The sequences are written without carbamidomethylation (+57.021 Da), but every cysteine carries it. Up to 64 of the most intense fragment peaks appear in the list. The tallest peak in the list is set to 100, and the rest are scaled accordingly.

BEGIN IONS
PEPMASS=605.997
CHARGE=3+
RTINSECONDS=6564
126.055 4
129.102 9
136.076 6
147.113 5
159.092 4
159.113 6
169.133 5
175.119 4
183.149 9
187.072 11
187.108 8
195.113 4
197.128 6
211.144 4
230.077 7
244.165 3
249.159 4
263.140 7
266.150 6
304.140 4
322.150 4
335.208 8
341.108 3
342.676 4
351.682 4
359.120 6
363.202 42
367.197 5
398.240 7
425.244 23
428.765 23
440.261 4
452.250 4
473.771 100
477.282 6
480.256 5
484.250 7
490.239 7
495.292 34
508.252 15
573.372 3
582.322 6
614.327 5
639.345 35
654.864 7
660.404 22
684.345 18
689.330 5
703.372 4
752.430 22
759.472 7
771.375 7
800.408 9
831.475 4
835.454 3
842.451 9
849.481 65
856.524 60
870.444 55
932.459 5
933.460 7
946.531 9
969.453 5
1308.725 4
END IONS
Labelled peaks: 129.102 y1-H2O; 147.113 y1; 159.113 a2; 183.149 int PL-CO; 187.108 b2; 195.113 int PP; 211.144 int PL; 244.165 y2; 266.150 b3-H2O; 304.140 int PSH-H2O; 322.150 int PSH; 342.676 b7-H2O 2+; 351.682 b7 2+; 363.202 int PPPA; 398.240 y4; 425.244 y9 2+; 452.250 int PPLGS; 473.771 y10 2+; 480.256 a5; 484.250 b10 2+; 490.239 b5-H2O; 495.292 y5; 508.252 b5; 582.322 y6; 639.345 y7; 654.864 y14 2+; 684.345 b7-H2O; 752.430 y8; 831.475 y9-H2O; 842.451 a9; 849.481 y9; 870.444 b9; 946.531 y10; 1308.725 y14
Peptide call: VSPSHPPPAPPLGSPPGPK
ID confidence: 99%
PTMs: none
Calculated mass: 1814.9679 Da
Bond coverage: 12 of 18
Measured neutral mass: 1814.969 Da

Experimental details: Source organism: Homo sapiens. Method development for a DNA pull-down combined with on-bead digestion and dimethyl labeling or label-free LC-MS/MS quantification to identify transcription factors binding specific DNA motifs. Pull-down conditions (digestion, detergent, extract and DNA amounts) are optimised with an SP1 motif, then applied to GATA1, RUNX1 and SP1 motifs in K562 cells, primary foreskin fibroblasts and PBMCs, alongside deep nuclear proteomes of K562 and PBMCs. Experimental condition: material: peripheral blood mononuclear cell nuclear extract; treatment: none (nuclear proteome); extract: nuclear extract, FASP digest; method: label-free, SAX fractionation; fraction: SAX pH 11. Peptides were fragmented with HCD.